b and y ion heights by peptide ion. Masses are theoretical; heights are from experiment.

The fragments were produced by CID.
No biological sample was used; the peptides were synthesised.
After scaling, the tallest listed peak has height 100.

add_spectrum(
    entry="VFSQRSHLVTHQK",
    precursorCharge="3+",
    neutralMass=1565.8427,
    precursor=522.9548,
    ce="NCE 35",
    mz_array=[247.144, 257.143, 275.171, 334.176, 353.188, 363.219, 412.230, 421.717, 431.748, 462.235, 475.264, 478.259, 513.278, 553.315, 578.317, 612.346, 617.344, 618.336, 646.847, 660.860, 705.368, 710.876, 725.430, 734.394, 842.427, 862.489, 955.511],
    intensity_array=[4, 3, 4, 1, 1, 6, 3, 18, 6, 5, 8, 24, 100, 3, 2, 20, 5, 4, 13, 73, 3, 19, 16, 21, 9, 1, 1],
    assignment=["b2", "y4++", "y2", "b3", "b6++", "y6++", "y3", "b7++", "y7++", "b4", "y8++", "b8++", "y4", "y9++", "b10++", "y5", "y10++", "b5", "b11++", "y11++", "b6", "b12++", "y6", "y12++", "b7", "y7", "b8"]
)

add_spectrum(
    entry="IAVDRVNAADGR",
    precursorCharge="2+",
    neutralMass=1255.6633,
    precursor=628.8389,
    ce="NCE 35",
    mz_array=[185.128, 232.140, 284.197, 302.146, 347.167, 399.224, 418.204, 420.240, 429.731, 487.244, 489.242, 513.272, 536.778, 541.783, 555.325, 572.297, 603.284, 654.393, 702.353, 768.436, 839.473, 858.454, 910.510, 973.481, 1025.537, 1072.549, 1082.559, 1143.587],
    intensity_array=[1, 46, 1, 1, 2, 2, 2, 1, 33, 3, 4, 5, 3, 3, 6, 4, 6, 2, 7, 3, 2, 2, 8, 1, 100, 1, 6, 1],
    assignment=["b2", "y2", "b3", "y6++", "y3", "b4", "y4", "b8++", "y8++", "y9++", "y5", "b10++", "y10++", "b11++", "b5", "y11++", "y6", "b6", "y7", "b7", "b8", "y8", "b9", "y9", "b10", "y10", "b11", "y11"]
)

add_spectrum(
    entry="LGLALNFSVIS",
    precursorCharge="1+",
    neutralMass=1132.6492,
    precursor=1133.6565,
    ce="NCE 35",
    mz_array=[468.318, 552.303, 582.361, 666.346, 729.429, 779.430, 816.461, 850.467, 915.530, 963.551, 1020.572, 1028.614],
    intensity_array=[1, 1, 6, 3, 10, 17, 9, 3, 63, 2, 2, 100],
    assignment=["b5", "y5", "b6", "y6", "b7", "y7", "b8", "y8", "b9", "y9", "y10", "b10"]
)

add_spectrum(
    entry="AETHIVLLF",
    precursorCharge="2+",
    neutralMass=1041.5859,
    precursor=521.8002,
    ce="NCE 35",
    mz_array=[166.086, 201.087, 279.170, 302.135, 326.177, 382.719, 392.254, 439.194, 439.261, 486.282, 491.323, 552.278, 604.407, 651.346, 741.466, 764.430, 842.513, 877.514],
    intensity_array=[29, 1, 21, 1, 1, 3, 10, 44, 44, 1, 2, 3, 1, 19, 1, 42, 2, 100],
    assignment=["y1", "b2", "y2", "b3", "b6++", "b7++", "y3", "b4", "b8++", "y8++", "y4", "b5", "y5", "b6", "y6", "b7", "y7", "b8"]
)

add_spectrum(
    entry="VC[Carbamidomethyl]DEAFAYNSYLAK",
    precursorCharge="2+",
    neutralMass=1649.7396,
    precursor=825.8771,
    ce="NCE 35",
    mz_array=[260.106, 331.234, 375.133, 465.240, 494.297, 504.176, 575.213, 581.329, 695.372, 696.328, 722.281, 776.343, 793.319, 858.436, 929.473, 956.382, 1070.425, 1076.541, 1147.578, 1157.457, 1276.621, 1320.520, 1391.648, 1433.604, 1504.641, 1551.678],
    intensity_array=[4, 5, 7, 1, 8, 10, 20, 11, 36, 6, 27, 15, 31, 72, 100, 18, 5, 95, 36, 6, 12, 6, 35, 9, 11, 1],
    assignment=["b2", "y3", "b3", "y8++", "y4", "b4", "b5", "y5", "y6", "y12++", "b6", "y13++", "b7", "y7", "y8", "b8", "b9", "y9", "y10", "b10", "y11", "b11", "y12", "b12", "b13", "y13"]
)

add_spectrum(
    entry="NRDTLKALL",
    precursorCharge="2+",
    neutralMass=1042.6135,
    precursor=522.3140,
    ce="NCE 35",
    mz_array=[244.117, 245.186, 271.151, 279.205, 300.659, 316.223, 364.706, 386.178, 387.242, 400.225, 444.318, 456.767, 487.226, 557.402, 600.310, 658.450, 728.405, 773.477, 799.442, 912.526, 929.578],
    intensity_array=[1, 8, 4, 1, 1, 2, 9, 11, 1, 48, 6, 100, 4, 2, 40, 2, 44, 1, 16, 1, 1],
    assignment=["b4++", "y2", "b2", "y5++", "b5++", "y3", "b6++", "b3", "y7++", "b7++", "y4", "b8++", "b4", "y5", "b5", "y6", "b6", "y7", "b7", "b8", "y8"]
)

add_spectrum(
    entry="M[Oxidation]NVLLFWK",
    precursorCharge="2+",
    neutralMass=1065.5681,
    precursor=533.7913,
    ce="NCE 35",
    mz_array=[262.086, 297.176, 333.192, 361.154, 403.252, 474.238, 480.261, 587.322, 593.345, 706.429, 734.391, 805.497, 919.540, 920.470],
    intensity_array=[25, 5, 28, 59, 1, 16, 49, 16, 37, 100, 10, 33, 5, 12],
    assignment=["b2", "y4++", "y2", "b3", "y6++", "b4", "y3", "b5", "y4", "y5", "b6", "y6", "y7", "b7"]
)

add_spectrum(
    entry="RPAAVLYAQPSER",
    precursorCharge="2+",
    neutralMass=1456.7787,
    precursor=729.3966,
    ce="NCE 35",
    mz_array=[254.161, 304.162, 325.198, 344.175, 386.229, 391.194, 396.235, 421.748, 485.777, 488.246, 495.304, 531.783, 534.303, 567.301, 577.819, 602.820, 608.388, 616.305, 642.341, 651.346, 687.342, 771.451, 842.488, 850.405, 963.489, 970.547, 1062.558, 1067.600, 1133.595, 1154.632, 1204.632, 1283.674, 1301.685],
    intensity_array=[2, 3, 2, 1, 2, 1, 3, 1, 2, 21, 5, 1, 1, 1, 1, 1, 13, 7, 1, 3, 14, 14, 19, 21, 24, 100, 13, 1, 14, 5, 14, 51, 84],
    assignment=["b2", "y2", "b3", "y6++", "b7++", "y3", "b4", "b8++", "b9++", "y4", "b5", "y9++", "b10++", "y10++", "b11++", "y11++", "b6", "y5", "b12++", "y12++", "y6", "b7", "b8", "y7", "y8", "b9", "y9", "b10", "y10", "b11", "y11", "b12", "y12"]
)

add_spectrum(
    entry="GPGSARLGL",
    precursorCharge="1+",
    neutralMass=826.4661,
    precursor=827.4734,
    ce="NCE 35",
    mz_array=[299.135, 302.207, 370.172, 458.309, 526.273, 529.346, 616.378, 639.357, 673.399, 696.379, 770.452],
    intensity_array=[5, 1, 8, 12, 100, 24, 30, 27, 93, 60, 19],
    assignment=["b4", "y3", "b5", "y4", "b6", "y5", "y6", "b7", "y7", "b8", "y8"]
)

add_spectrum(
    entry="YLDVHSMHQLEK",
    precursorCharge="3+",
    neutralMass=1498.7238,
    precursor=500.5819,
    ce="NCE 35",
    mz_array=[147.113, 195.123, 259.153, 276.155, 277.155, 327.682, 358.174, 389.239, 392.182, 393.202, 436.718, 491.250, 505.248, 517.298, 554.782, 556.253, 612.296, 628.309, 654.357, 668.838, 677.316, 715.341, 785.397, 846.381, 872.429, 1009.488],
    intensity_array=[2, 1, 1, 1, 7, 2, 1, 1, 4, 3, 6, 21, 1, 2, 7, 3, 100, 2, 2, 25, 6, 1, 1, 1, 2, 1],
    assignment=["y1", "y3++", "y4++", "y2", "b2", "y5++", "b6++", "y3", "b3", "y6++", "y7++", "b4", "y8++", "y4", "y9++", "b9++", "y10++", "b5", "y5", "y11++", "b11++", "b6", "y6", "b7", "y7", "y8"]
)

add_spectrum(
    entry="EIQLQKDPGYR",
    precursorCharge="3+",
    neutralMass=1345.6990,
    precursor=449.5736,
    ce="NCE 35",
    mz_array=[175.119, 198.106, 243.134, 246.632, 304.145, 338.182, 368.193, 371.193, 395.204, 428.232, 432.222, 476.759, 484.277, 488.764, 492.257, 505.269, 552.793, 586.801, 607.283, 609.336, 612.335, 735.378, 740.430, 855.457],
    intensity_array=[4, 3, 3, 94, 5, 3, 98, 5, 16, 19, 56, 2, 4, 27, 100, 1, 32, 2, 7, 16, 2, 1, 2, 3],
    assignment=["y1", "y3++", "b2", "y4++", "y5++", "y2", "y6++", "b3", "y3", "b7++", "y7++", "b8++", "b4", "y8++", "y4", "b9++", "y9++", "b10++", "y5", "y10++", "b5", "y6", "b6", "b7"]
)